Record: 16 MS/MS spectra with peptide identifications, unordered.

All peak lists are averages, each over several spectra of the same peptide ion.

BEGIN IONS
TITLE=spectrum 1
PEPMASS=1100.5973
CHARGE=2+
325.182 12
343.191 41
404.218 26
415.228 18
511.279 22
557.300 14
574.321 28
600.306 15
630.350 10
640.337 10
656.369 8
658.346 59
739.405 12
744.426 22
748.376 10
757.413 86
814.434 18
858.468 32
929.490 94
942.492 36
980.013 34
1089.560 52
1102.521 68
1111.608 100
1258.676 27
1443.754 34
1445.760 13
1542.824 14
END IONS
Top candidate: AAVTPAFVGQFPGVNGLGISAAR (prob. 99%)
Peak assignments:
mz,ion
404.218,y4
574.321,y6
744.426,y8
858.468,y9
1111.608,y12
1258.676,y13
1443.754,y15
1542.824,y16
929.490,y19(2+)
980.013,y20(2+)
343.191,b4
511.279,b6
658.346,b7
757.413,b8
814.434,b9
942.492,b10
1089.560,b11
557.300,y6-NH3
325.182,b4-H2O
640.337,b7-H2O
739.405,b8-H2O
630.350,a7
415.228,int PAFV
600.306,int PAFVGQ

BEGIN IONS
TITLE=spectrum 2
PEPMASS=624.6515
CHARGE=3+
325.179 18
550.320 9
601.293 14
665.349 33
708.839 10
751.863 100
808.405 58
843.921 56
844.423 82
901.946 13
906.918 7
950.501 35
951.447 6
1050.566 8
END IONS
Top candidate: ANALSNDHVVWDVIYR (prob. 90%)
Peak assignments:
mz,ion
550.320,y4
665.349,y5
950.501,y7
751.863,y12(2+)
808.405,y13(2+)
843.921,y14(2+)
844.423,y14(2+) M+1

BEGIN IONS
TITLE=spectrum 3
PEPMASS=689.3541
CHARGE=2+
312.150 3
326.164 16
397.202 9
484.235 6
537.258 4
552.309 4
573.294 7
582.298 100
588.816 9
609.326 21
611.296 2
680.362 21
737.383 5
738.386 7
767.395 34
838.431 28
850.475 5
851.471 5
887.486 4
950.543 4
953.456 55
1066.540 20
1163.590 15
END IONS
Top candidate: DVPLDASAGTYLR (prob. 99%)
Peak assignments:
mz,ion
552.309,y4
609.326,y5
680.362,y6
767.395,y7
838.431,y8
953.456,y9
1066.540,y10
1163.590,y11
582.298,y11(2+)
312.150,b3
611.296,b6
573.294,y11-H2O(2+)
326.164,int PLD
397.202,int PLDA
484.235,int PLDAS

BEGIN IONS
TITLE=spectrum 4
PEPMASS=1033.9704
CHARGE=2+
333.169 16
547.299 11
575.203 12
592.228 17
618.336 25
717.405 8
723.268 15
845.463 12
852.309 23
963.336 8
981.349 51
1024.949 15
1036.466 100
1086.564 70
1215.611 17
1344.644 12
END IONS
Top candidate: ANDGSFMEEPGSGAVATIGEK (prob. 90%)
Peak assignments:
mz,ion
333.169,y3
547.299,y5
618.336,y6
717.405,y7
845.463,y9
1086.564,y12
1215.611,y13
1344.644,y14
592.228,b6
723.268,b7
852.309,b8
981.349,b9
575.203,b6-NH3
963.336,b9-H2O
1024.949,precursor-H2O(2+)

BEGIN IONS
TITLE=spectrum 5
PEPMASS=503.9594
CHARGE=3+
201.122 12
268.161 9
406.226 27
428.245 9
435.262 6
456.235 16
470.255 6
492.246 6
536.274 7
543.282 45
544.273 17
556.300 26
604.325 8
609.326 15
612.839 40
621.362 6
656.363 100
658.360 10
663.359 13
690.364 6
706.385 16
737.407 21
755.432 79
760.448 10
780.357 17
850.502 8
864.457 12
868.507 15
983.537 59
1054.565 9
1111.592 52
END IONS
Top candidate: ALTLGADLVIHSATK (prob. 99%)
Peak assignments:
mz,ion
406.226,y4
543.282,y5
656.363,y6
868.507,y8
983.537,y9
1054.565,y10
1111.592,y11
556.300,y11(2+)
612.839,y12(2+)
663.359,y13(2+)
755.432,b8
850.502,y8-H2O
604.325,y12-NH3(2+)
268.161,b3-H2O
737.407,b8-H2O

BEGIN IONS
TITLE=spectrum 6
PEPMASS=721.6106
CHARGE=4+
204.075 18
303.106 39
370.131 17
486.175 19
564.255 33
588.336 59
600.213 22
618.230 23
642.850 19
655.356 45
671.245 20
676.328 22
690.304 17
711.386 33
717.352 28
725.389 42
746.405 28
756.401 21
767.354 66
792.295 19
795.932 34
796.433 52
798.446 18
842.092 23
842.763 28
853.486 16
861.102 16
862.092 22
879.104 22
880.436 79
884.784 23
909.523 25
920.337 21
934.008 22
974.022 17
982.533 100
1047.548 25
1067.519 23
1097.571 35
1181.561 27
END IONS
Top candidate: C[Carbamidomethyl]AAGGN[Deamidated]SATEPYIVAHNFLLAHATAVAR (prob. 90%)
Peak assignments:
mz,ion
588.336,y6
725.389,y7
796.433,y8
909.523,y9
746.405,y14(2+)
795.932,y15(2+)
934.008,y17(2+)
982.533,y18(2+)
655.356,y18(3+)
1097.571,y20(2+)
842.092,y24(3+)
861.102,y25(3+)
884.784,y26(3+)
303.106,b3
920.337,b10
974.022,y18-NH3(2+)
204.075,a2
717.352,precursor-NH3(4+)

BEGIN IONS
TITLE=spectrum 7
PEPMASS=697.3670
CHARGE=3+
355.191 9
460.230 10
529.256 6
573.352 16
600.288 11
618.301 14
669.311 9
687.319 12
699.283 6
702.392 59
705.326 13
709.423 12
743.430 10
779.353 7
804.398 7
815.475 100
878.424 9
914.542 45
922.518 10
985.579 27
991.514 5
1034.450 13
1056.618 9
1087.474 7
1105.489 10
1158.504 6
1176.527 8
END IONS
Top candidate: ATSLSSASVDDAAVIEELIAK (prob. 99%)
Peak assignments:
mz,ion
573.352,y5
702.392,y6
815.475,y7
914.542,y8
985.579,y9
1056.618,y10
460.230,b5
618.301,b7
705.326,b8
804.398,b9
1034.450,b11
1105.489,b12
1176.527,b13
355.191,b4-H2O
529.256,b6-H2O
600.288,b7-H2O
687.319,b8-H2O
1087.474,b12-H2O
1158.504,b13-H2O

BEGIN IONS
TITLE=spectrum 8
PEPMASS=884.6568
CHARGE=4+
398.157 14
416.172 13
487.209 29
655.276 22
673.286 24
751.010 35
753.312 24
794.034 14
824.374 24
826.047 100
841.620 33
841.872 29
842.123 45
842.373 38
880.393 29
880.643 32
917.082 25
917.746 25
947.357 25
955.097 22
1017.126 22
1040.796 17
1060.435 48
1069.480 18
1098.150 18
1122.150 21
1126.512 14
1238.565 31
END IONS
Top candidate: ATADGAWNC[Carbamidomethyl]IPGAPAQRPPAQC[Carbamidomethyl]AAAAAHPFDC[Carbamidomethyl]SK (prob. 90%)
Peak assignments:
mz,ion
753.312,y6
751.010,y21(3+)
1238.565,y24(2+)
826.047,y24(3+)
917.082,y26(3+)
955.097,y27(3+)
1017.126,y28(3+)
1040.796,y29(3+)
1098.150,y31(3+)
841.620,y32(4+)
416.172,b5
487.209,b6
673.286,b7
947.357,b9
1060.435,b10
398.157,b5-H2O
655.276,b7-H2O
880.393,precursor-NH3(4+)
841.872,y32(4+) M+1
842.123,y32(4+) M+2
842.373,y32(4+) M+3
880.643,precursor-NH3(4+) M+1

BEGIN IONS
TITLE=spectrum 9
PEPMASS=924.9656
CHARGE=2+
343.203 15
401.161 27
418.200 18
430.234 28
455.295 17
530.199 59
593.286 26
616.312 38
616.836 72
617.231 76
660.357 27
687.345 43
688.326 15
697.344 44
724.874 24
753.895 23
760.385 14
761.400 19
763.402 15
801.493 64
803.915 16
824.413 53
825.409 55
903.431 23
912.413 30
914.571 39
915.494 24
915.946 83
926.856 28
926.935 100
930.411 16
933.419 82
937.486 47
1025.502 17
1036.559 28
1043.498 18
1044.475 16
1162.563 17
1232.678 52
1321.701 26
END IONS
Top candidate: [Acetyl]-ASEAESPVVIHAWSAPR (prob. 99%)
Peak assignments:
mz,ion
343.203,y3
430.234,y4
616.312,y5
687.345,y6
824.413,y7
937.486,y8
1036.559,y9
1232.678,y11
616.836,y11(2+)
660.357,y12(2+)
724.874,y13(2+)
760.385,y14(2+)
401.161,b4
530.199,b5
617.231,b6
912.413,b9
1025.502,b10
1162.563,b11
915.946,precursor-H2O(2+)
825.409,y7 M+1

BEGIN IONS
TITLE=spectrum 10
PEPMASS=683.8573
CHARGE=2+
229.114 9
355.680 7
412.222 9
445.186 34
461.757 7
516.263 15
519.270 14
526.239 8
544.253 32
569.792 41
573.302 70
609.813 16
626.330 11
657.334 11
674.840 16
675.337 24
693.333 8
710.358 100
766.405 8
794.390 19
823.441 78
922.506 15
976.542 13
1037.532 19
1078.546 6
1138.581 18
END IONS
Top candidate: DITDVLHGNINR (prob. 99%)
Peak assignments:
mz,ion
573.302,y5
710.358,y6
355.680,y6(2+)
823.441,y7
412.222,y7(2+)
922.506,y8
461.757,y8(2+)
1037.532,y9
519.270,y9(2+)
1138.581,y10
569.792,y10(2+)
626.330,y11(2+)
229.114,b2
445.186,b4
544.253,b5
657.334,b6
794.390,b7
1078.546,b10
693.333,y6-NH3
526.239,b5-H2O
516.263,a5
766.405,a7
674.840,precursor-H2O(2+)
675.337,precursor-NH3(2+)

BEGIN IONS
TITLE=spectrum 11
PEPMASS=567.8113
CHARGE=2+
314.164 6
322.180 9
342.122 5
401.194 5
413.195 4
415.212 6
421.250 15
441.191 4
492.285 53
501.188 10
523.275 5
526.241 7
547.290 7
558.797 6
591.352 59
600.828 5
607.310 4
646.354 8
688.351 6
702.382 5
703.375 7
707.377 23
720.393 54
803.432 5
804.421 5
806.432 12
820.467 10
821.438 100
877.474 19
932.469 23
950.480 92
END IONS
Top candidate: ALETEVAVFR (prob. 99%)
Peak assignments:
mz,ion
322.180,y2
421.250,y3
492.285,y4
591.352,y5
720.393,y6
821.438,y7
950.480,y8
314.164,b3
415.212,b4
702.382,y6-H2O
803.432,y7-H2O
932.469,y8-H2O
523.275,y9-H2O(2+)
526.241,b5-H2O
558.797,precursor-H2O(2+)
401.194,int TEVA

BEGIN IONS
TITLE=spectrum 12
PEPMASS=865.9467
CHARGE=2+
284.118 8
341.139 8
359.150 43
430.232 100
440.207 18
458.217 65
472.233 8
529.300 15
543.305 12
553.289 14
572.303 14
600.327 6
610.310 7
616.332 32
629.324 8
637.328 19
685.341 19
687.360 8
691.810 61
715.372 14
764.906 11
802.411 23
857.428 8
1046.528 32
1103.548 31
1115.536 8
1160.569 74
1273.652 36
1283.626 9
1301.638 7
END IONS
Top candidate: DSVGVIGGPFWSVPTGR (prob. 99%)
Peak assignments:
mz,ion
430.232,y4
529.300,y5
616.332,y6
802.411,y7
1046.528,y9
1103.548,y10
1160.569,y11
1273.652,y12
637.328,y12(2+)
715.372,y14(2+)
764.906,y15(2+)
359.150,b4
458.217,b5
685.341,b8
1115.536,b11
1301.638,b13
284.118,b3-H2O
341.139,b4-H2O
440.207,b5-H2O
553.289,b6-H2O
610.310,b7-H2O
1283.626,b13-H2O
857.428,precursor-NH3(2+)

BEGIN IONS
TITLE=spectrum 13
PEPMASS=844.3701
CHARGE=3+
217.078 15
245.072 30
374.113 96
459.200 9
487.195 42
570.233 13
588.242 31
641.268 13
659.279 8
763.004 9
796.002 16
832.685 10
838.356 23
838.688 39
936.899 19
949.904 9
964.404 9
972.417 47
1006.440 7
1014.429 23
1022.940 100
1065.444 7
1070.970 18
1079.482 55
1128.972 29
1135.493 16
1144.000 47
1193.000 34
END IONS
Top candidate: DEELTANYLLDHGHEFDEQQQ (prob. 90%)
Peak assignments:
mz,ion
936.899,y15(2+)
972.417,y16(2+)
1022.940,y17(2+)
1079.482,y18(2+)
1144.000,y19(2+)
763.004,y19(3+)
245.072,b2
374.113,b3
487.195,b4
588.242,b5
659.279,b6
1128.972,b19(2+)
1193.000,b20(2+)
1014.429,y17-NH3(2+)
1070.970,y18-NH3(2+)
1135.493,y19-NH3(2+)
570.233,b5-H2O
641.268,b6-H2O
217.078,a2
459.200,a4
838.356,precursor-H2O(3+)
838.688,precursor-NH3(3+)

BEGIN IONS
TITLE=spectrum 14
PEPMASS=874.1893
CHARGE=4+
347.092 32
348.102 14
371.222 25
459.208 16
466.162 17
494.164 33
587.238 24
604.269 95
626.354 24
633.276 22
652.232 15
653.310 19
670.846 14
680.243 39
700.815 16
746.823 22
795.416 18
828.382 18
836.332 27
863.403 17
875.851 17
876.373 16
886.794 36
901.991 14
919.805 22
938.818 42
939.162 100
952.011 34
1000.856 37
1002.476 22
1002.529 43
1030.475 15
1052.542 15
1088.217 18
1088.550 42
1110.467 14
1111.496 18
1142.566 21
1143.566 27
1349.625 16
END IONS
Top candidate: AC[Carbamidomethyl]DFWGVPSTDVLRPTVEAIASHMGVAPSGIPR (prob. 90%)
Peak assignments:
mz,ion
626.354,y6
886.794,y26(3+)
919.805,y27(3+)
938.818,y28(3+)
1000.856,y29(3+)
1088.217,y31(3+)
347.092,b3
494.164,b4
680.243,b5
836.332,b7
1143.566,b21(2+)
1349.625,b25(2+)
348.102,b3 M+1
939.162,y28(3+) M+1
1088.550,y31(3+) M+1

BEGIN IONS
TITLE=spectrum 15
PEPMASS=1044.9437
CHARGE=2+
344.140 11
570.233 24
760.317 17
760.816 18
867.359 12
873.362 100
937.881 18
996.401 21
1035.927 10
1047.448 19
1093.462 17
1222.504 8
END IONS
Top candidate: DVEPEPEAEPM[Oxidation]DLTDEEK (prob. 90%)
Peak assignments:
mz,ion
1222.504,y10
760.317,y13(2+)
873.362,y15(2+)
937.881,y16(2+)
344.140,b3
570.233,b5
867.359,b8
996.401,b9
1093.462,b10
1035.927,precursor-H2O(2+)
760.816,y13(2+) M+1

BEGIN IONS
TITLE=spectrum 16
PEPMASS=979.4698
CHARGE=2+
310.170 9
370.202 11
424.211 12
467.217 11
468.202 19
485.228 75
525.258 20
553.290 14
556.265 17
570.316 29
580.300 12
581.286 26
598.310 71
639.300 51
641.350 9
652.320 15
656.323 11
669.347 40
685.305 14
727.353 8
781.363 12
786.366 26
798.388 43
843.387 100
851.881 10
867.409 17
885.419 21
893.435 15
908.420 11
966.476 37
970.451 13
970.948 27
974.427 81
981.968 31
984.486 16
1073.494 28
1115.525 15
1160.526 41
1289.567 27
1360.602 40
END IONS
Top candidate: AAINDIAESVMGFNTNYK (prob. 99%)
Peak assignments:
mz,ion
310.170,y2
424.211,y3
525.258,y4
639.300,y5
786.366,y6
843.387,y7
974.427,y8
1073.494,y9
1160.526,y10
1289.567,y11
1360.602,y12
851.881,y15(2+)
908.420,y16(2+)
370.202,b4
485.228,b5
598.310,b6
669.347,b7
798.388,b8
885.419,b9
984.486,b10
1115.525,b11
467.217,b5-H2O
468.202,b5-NH3
580.300,b6-H2O
581.286,b6-NH3
652.320,b7-NH3
781.363,b8-NH3
867.409,b9-H2O
966.476,b10-H2O
570.316,a6
641.350,a7
970.451,precursor-H2O(2+)
970.948,precursor-NH3(2+)

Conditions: The sample is from Zea mays. Precursor fragmentation: CID.